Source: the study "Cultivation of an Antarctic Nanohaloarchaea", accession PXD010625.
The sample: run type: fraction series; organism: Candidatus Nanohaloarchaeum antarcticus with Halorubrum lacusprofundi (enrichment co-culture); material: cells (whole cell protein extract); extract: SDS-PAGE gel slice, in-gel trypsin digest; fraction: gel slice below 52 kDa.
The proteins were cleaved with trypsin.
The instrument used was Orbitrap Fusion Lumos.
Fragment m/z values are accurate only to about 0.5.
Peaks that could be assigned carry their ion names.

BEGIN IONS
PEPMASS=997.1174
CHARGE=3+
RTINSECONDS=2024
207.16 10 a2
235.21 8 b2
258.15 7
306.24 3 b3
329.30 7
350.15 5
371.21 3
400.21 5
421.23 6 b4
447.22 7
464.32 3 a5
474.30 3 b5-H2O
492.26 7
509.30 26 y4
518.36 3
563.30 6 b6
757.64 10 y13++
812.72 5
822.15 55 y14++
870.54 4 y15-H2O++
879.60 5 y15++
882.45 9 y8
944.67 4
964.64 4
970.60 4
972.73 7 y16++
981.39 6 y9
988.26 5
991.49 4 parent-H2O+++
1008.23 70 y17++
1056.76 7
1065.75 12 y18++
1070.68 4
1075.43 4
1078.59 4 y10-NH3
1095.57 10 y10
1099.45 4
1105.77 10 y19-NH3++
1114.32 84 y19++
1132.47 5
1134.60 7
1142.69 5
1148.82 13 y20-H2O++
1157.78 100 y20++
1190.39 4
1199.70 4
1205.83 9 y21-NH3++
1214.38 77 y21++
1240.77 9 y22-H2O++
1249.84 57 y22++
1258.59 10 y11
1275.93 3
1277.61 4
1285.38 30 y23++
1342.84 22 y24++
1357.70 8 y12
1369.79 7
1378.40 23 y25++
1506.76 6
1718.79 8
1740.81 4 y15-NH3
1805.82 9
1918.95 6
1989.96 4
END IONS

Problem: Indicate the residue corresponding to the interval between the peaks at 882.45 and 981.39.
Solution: Gap of 98.94 observed, consistent with residue mass 99.07 for valine (V).

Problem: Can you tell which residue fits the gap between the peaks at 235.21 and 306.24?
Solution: Between the peaks lies a gap of 71.03, matching alanine (A), for which the residue mass is 71.04.

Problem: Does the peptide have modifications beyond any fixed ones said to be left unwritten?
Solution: No, none to report.

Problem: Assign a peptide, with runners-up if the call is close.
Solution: AYADAALSPDAWDERVYNVGSNDGNYR (prob. 99%)

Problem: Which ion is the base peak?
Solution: The ion y20++ gives the peak at m/z 1157.78; it corresponds to the last 20 residues (SPDAWDERVYNVGSNDGNYR), charge 2+.

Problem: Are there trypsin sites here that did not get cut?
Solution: Missed after R15; count 1.

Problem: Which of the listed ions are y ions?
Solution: y4, y8, y9, y10, y11, y12, y13, y14, y15, y16, y17, y18, y19, y20, y21, y22, y23, y24 and y25.